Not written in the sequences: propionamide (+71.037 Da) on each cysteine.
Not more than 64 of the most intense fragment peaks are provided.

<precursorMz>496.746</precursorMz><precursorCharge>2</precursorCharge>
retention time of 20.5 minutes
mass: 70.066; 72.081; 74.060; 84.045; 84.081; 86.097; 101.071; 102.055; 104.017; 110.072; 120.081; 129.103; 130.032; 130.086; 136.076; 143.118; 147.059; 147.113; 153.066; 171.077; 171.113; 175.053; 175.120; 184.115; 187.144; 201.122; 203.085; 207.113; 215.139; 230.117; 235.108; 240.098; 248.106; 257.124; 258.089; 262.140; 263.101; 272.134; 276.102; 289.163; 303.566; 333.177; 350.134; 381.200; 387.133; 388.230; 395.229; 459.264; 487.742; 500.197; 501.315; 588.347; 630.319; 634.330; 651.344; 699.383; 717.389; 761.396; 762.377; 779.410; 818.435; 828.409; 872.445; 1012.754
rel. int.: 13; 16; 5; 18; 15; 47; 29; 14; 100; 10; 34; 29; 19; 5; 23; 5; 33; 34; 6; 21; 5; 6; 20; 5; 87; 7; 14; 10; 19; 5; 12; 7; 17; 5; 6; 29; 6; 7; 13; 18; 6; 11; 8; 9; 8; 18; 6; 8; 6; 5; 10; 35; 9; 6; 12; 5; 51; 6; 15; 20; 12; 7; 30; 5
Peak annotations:
y1 175.12
y2 289.16
y3 388.23
y4 501.32
y5 588.35
y6 717.39
y7 818.44
b2 276.10
y2-NH3 272.13
y6-H2O 699.38
b2-H2O 258.09
b3-H2O 387.13
a1 147.06
a2 248.11
precursor-H2O++ 487.74
immonium V 72.08
immonium T 74.06
immonium E-H2O 84.05
immonium L/I 86.10
immonium E 102.06
ID: CTESLVNR
Reliability: almost certain, 99%
Modified residues: only the fixed ones | Molecular formula: C39H69N13O15S | Calculated monoisotopic mass: 991.4757 Da | Intensity explained: 33% | Bonds covered: 7 of 7 | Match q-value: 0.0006 | Neutral mass: 991.477 Da | Peptide ends: one end was not made by the enzyme | Order not shown by the fragments: none

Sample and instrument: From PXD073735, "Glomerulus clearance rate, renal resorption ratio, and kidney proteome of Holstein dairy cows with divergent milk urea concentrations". Organism of origin: Bos taurus. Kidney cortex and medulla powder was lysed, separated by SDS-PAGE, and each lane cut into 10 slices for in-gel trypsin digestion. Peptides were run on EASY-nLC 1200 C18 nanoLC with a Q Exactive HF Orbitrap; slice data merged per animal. Experimental condition: strain: German Holstein; material: kidney cortex and medulla; medium: total mixed ration, 15% crude protein. Enzyme used for proteolysis: trypsin. Data acquired on Q Exactive HF.